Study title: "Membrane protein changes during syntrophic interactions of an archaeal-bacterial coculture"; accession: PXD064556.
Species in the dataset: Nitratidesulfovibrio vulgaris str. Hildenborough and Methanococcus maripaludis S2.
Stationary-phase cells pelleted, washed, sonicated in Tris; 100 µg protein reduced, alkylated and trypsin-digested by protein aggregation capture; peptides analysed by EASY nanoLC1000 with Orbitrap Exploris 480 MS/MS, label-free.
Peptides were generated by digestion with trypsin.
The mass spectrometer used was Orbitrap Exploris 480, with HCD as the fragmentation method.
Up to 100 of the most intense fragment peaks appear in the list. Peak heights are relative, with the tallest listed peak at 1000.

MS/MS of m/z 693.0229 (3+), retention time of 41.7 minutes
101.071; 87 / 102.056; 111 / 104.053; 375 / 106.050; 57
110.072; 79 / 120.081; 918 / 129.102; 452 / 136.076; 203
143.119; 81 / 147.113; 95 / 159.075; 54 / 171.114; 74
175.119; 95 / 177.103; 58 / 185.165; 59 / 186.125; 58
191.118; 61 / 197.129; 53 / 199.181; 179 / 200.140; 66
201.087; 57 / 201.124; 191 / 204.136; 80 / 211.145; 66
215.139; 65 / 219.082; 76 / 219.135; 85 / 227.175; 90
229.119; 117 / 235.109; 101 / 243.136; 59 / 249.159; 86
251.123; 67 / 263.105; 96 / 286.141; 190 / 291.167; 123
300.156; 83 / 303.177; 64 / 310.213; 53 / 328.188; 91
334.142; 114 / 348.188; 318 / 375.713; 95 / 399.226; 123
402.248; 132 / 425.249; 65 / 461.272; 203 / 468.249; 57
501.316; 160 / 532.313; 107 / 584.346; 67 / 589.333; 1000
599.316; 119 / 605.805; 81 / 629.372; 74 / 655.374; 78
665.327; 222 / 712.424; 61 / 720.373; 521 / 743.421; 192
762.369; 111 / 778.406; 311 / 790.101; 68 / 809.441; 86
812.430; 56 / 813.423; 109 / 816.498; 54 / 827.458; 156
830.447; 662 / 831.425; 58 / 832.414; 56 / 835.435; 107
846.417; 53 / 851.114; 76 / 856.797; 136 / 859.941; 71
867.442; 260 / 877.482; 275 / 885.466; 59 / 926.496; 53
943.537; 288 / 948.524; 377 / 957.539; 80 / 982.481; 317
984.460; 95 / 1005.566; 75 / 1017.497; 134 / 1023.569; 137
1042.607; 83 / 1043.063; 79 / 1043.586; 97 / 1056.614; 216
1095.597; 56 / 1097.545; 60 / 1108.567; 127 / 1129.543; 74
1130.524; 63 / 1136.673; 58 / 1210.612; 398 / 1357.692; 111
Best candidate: ILEDHGIVAFDFMGAIGSGK (prob. 99%)
Elemental formula: C94H145N23O28S
Error: +5.7 ppm
Bond coverage: 15 of 19
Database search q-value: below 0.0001
Species: Methanococcus maripaludis
Annotation:
  102.056 E immonium
  104.053 M immonium
  110.072 H immonium
  120.081 F immonium
  129.102 y1-H2O
  143.119 int. GI-CO
  147.113 y1
  171.114 int. GI
  186.125 y2-H2O
  199.181 a2
  204.136 y2
  215.139 int. LE-CO
  227.175 b2
  235.109 int. FD-CO
  243.136 int. LE
  263.105 int. FD
  291.167 y3
  334.142 int. AFD
  348.188 y4
  461.272 y5
  532.313 y6
  589.333 y7
  605.805 b11^2+
  665.327 b6
  720.373 y8
  778.406 b7
  867.442 y9
  877.482 b8
  948.524 b9
  982.481 y10
  1095.597 b10
  1129.543 y11
  1210.612 b11
  1357.692 b12
Likely also present: VGEILSLDPVLISNQVVQR (3+, m/z 693.74): y1 175.119, b3 286.141, y2 303.177, b4 399.226, y3 402.248, y4 501.316, y5 629.372, b7 712.424, y6 743.421, b8 827.458, y7 830.447, y8 943.537, y9 1056.614